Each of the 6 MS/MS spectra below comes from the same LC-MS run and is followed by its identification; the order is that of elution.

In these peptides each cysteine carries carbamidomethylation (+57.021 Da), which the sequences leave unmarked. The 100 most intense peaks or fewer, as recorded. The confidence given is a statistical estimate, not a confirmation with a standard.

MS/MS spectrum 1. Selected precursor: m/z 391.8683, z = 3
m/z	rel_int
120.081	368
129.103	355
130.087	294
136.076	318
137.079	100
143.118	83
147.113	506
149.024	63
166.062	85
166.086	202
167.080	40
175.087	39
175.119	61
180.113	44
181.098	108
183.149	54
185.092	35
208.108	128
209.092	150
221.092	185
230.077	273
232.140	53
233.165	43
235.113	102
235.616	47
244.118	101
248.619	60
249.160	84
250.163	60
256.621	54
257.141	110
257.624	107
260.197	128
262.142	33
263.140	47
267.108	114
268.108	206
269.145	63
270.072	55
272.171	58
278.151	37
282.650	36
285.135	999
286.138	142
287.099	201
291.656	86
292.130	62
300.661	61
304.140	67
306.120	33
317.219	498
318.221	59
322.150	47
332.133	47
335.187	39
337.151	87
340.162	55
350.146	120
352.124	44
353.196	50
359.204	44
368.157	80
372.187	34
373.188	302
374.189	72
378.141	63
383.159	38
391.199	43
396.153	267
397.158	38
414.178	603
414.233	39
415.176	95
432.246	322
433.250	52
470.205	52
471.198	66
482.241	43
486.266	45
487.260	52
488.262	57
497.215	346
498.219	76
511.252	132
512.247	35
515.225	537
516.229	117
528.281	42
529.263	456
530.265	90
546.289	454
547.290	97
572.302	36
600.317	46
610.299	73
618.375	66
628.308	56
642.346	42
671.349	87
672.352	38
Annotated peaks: y1 = 147.113, y2 = 260.197, y3 = 317.219, y4 = 432.246, y5 = 546.289, b2 = 285.135, b3 = 414.178, b4 = 515.225, b5 = 628.308, y1-H2O = 129.103, y1-NH3 = 130.087, y4-H2O = 414.233, y5-H2O = 528.281, y5-NH3 = 529.263, y6-NH3 = 642.346, b4-H2O = 497.215, b5-H2O = 610.299, a2 = 257.141, a5 = 600.317, internal-ND = 230.077, internal-HE = 267.108, internal-DGL = 286.138, internal-NDG = 287.099, internal-HET-H2O = 350.146, internal-HET = 368.157, F immonium = 120.081, y3 iso1 = 318.221, y4 iso1 = 433.250, b4-H2O iso1 = 498.219, b4 iso1 = 516.229, y5-NH3 iso1 = 530.265, y5 iso1 = 547.290
Proposed sequence: FHETLNDGLK
Posterior probability: 0.99
Next best: none found
PTMs: none; Chemical formula: C52H80N14O17; Neutral mass: 1172.583 Da

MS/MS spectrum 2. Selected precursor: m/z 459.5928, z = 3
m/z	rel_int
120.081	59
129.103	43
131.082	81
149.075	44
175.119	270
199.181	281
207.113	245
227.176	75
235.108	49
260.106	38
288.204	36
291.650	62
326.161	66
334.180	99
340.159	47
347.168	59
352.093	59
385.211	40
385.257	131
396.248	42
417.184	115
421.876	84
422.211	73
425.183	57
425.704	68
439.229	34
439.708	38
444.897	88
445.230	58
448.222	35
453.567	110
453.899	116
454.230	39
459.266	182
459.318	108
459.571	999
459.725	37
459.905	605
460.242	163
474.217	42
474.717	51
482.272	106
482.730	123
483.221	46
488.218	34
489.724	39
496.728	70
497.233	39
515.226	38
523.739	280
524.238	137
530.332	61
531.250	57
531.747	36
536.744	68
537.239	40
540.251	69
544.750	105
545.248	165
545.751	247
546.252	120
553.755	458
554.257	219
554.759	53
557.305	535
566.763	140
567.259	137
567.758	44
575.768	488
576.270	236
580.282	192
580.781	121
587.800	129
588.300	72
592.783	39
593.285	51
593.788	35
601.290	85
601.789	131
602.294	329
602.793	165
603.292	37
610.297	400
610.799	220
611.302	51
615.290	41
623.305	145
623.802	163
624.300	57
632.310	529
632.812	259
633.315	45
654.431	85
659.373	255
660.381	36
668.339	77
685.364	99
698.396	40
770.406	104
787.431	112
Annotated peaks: y1 = 175.119, y3 = 385.257, y6 = 654.431, y7++ = 396.248, a2 = 131.082
Proposed sequence: SAEAVGAHGVIIPR
Posterior probability: 0.90
Next best: none found
PTMs: none; Chemical formula: C60H101N19O18; Neutral mass: 1375.757 Da

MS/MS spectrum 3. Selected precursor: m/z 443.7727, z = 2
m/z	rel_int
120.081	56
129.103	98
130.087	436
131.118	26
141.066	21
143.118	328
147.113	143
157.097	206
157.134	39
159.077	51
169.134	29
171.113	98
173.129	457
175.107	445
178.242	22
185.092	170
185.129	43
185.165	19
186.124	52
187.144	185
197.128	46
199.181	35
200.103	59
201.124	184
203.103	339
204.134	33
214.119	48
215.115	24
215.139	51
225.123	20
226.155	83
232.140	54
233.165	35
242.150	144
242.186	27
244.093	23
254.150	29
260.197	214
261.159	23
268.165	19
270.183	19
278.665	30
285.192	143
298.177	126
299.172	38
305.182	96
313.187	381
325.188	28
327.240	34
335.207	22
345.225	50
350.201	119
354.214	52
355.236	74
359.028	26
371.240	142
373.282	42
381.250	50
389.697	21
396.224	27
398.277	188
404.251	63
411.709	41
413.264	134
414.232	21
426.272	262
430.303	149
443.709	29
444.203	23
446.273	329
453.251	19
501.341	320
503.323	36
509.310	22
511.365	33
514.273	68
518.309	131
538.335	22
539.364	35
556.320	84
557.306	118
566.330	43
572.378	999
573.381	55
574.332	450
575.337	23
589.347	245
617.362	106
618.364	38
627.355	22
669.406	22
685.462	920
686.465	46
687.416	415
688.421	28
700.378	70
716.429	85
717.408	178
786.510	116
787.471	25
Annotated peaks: y1 = 147.113, y2 = 204.134, y3 = 305.182, y4 = 404.251, y5 = 503.323, y6 = 617.362, y7 = 716.429, b2 = 171.113, b3 = 270.183, y1-H2O = 129.103, y1-NH3 = 130.087, y2-H2O = 186.124, a2 = 143.118, a3 = 242.186, y6 iso1 = 618.364
Proposed sequence: GLVNVVTGK
Posterior probability: 0.90
Next best: none found
PTMs: none; Chemical formula: C39H71N11O12; Neutral mass: 885.531 Da
Probable second peptide in the scan: TTIAAGLIK (2+, m/z 444.28): b2 = 203.103, y2 = 260.197, y3 = 373.282, y4 = 430.303, y5 = 501.341, y6 = 572.378, y7 = 685.462, y8 = 786.510

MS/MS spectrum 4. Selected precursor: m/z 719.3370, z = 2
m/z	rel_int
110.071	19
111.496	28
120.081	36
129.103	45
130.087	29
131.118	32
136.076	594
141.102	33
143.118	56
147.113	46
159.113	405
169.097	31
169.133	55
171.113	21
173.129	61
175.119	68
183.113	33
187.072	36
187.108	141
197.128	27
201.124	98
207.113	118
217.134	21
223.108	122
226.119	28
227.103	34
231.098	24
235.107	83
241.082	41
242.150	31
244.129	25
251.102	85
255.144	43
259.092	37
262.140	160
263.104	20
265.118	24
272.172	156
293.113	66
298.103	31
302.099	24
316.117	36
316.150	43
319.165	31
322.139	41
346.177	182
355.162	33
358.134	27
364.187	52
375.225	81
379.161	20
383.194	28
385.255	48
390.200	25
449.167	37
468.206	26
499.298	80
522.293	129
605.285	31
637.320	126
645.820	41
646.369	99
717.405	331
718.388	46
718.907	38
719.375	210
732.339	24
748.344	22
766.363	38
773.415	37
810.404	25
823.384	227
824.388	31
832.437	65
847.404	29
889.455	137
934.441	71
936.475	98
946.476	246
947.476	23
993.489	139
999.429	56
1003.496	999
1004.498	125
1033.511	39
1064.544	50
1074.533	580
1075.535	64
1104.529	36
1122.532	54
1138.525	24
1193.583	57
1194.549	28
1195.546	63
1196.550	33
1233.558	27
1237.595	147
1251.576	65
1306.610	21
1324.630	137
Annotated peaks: y1 = 147.113, y2 = 262.140, y3 = 375.225, y4 = 522.293, y5 = 637.320, y6 = 766.363, y7 = 823.384, y8 = 936.475, y9 = 993.489, y10 = 1122.532, y11 = 1251.576, b2 = 187.108, b3 = 316.150, y1-H2O = 129.103, y1-NH3 = 130.087, y2-H2O = 244.129, y10-H2O = 1104.529, y11-H2O = 1233.558, b2-H2O = 169.097, a2 = 159.113, internal-EEG-H2O = 298.103, internal-GED = 302.099, internal-EEG = 316.117, internal-GEDF = 449.167, F immonium = 120.081, y7 iso1 = 824.388
Proposed sequence: SVEEGLGEDFIDK
Posterior probability: 0.90
Next best: none found
PTMs: none; Chemical formula: C62H96N14O25; Neutral mass: 1436.659 Da
Probable second peptide in the scan: ISYAGGGDAFNLPR (2+, m/z 719.36): y1 = 175.119, b2 = 201.124, y2 = 272.172, b3 = 364.187, y3 = 385.255, y4 = 499.298, y5 = 646.369, y6 = 717.405, y7 = 832.437, y8 = 889.455, y9 = 946.476, y10 = 1003.496, y11 = 1074.533, y12 = 1237.595, y13 = 1324.630

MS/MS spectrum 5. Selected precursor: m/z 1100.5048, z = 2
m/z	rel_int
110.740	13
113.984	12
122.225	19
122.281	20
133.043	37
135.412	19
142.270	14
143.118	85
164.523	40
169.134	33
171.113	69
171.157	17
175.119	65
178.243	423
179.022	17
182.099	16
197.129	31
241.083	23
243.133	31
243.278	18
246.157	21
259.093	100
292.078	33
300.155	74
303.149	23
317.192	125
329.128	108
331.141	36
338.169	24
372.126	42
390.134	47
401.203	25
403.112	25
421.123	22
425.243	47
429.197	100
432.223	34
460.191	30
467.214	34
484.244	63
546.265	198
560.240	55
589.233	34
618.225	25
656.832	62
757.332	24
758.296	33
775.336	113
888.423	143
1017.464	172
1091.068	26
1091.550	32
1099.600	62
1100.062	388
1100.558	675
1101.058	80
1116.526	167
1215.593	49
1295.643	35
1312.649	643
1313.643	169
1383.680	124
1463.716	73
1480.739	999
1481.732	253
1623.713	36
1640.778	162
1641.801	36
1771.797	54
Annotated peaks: y1 = 175.119, y2 = 246.157, y3 = 317.192, y4 = 432.223, y5 = 546.265, y7 = 775.336, y8 = 888.423, y9 = 1017.464, y10 = 1116.526, y11 = 1215.593, y12 = 1312.649, y12++ = 656.832, y13 = 1383.680, y14 = 1480.739, y15 = 1640.778, y16 = 1771.797, b2 = 171.113, b3 = 300.155, b4 = 429.197, b5 = 560.240, y7-H2O = 757.332, y7-NH3 = 758.296, y12-NH3 = 1295.643, y14-NH3 = 1463.716, a2 = 143.118, a4 = 401.203, internal-PV-CO = 169.134, internal-PV = 197.129, internal-EE-H2O = 241.083, internal-LE = 243.133, internal-EE = 259.093, internal-MC = 292.078, internal-CPA = 329.128, internal-EEM-H2O = 372.126, internal-EEM = 390.134, internal-EMC-H2O = 403.112, internal-EMC = 421.123, C(cam) immonium = 133.043, y12 iso1 = 1313.643, y14 iso1 = 1481.732
Proposed sequence: GLEEMCPAPVVEINDNDAAR
Posterior probability: 0.99
Next best: none found
PTMs: only the fixed ones; Chemical formula: C90H146N26O34S2; Neutral mass: 2198.995 Da

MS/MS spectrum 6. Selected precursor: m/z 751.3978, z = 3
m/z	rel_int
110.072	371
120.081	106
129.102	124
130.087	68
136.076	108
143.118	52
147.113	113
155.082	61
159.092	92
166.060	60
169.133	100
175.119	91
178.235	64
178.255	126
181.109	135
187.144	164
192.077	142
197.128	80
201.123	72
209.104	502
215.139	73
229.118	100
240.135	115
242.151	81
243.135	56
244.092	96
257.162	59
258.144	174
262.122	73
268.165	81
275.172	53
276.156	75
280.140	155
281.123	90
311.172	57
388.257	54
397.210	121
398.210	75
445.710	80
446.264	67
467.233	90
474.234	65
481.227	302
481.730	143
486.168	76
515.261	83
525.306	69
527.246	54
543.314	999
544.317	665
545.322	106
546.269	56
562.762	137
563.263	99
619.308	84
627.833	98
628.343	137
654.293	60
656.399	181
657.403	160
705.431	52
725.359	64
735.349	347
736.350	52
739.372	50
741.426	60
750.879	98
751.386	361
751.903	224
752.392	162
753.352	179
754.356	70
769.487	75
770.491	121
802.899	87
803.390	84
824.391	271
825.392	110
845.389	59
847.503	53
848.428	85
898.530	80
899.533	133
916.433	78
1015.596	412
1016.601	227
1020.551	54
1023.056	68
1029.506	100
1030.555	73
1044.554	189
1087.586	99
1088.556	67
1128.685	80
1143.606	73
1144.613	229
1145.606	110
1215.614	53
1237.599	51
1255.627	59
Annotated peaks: y1 = 147.113, y2 = 275.172, y3 = 388.257, y6 = 705.431, y8 = 847.503, y10 = 1015.596, y11 = 1128.685, b2 = 209.104, b3 = 280.140, b7 = 654.293, b8 = 753.352, b9 = 824.391, b10++ = 481.227, b11++ = 562.762, b12 = 1237.599, b12++ = 619.308, b17++ = 802.899, y1-H2O = 129.102, y1-NH3 = 130.087, y2-H2O = 257.162, y2-NH3 = 258.144, b8-H2O = 735.349, b21-H2O++ = 1044.554, a2 = 181.109, a8 = 725.359, internal-PAA = 240.135, internal-PAAA = 311.172, internal-PAAAGF = 515.261, H immonium = 110.072, F immonium = 120.081, Y immonium = 136.076, b10++ iso1 = 481.730, b11++ iso1 = 563.263, b8-H2O iso1 = 736.350, b8 iso1 = 754.356, b9 iso1 = 825.392, y10 iso1 = 1016.601
Proposed sequence: AHASTEGVAHYLPAAAGFLLQK
Posterior probability: 0.99
Next best: none found
PTMs: none; Chemical formula: C103H158N28O29; Neutral mass: 2251.172 Da
Probable second peptide in the scan: IDQGGMELLPGLEK (2+, m/z 750.39): b2 = 229.118, y2 = 276.156, y4 = 446.264, y5 = 543.314, y6 = 656.399, y7 = 769.487, y8 = 898.530, y11 = 1143.606

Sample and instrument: Material from Moorella thermoacetica ATCC 39073 was analysed. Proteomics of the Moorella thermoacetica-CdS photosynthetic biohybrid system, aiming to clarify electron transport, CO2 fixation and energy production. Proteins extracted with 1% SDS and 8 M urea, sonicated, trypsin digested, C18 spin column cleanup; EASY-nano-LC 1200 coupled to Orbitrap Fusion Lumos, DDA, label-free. Recorded for this sample: strain: ATCC 39073. Peptides were generated by digestion with trypsin. The mass spectrometer used was Orbitrap Fusion Lumos, with HCD as the fragmentation method.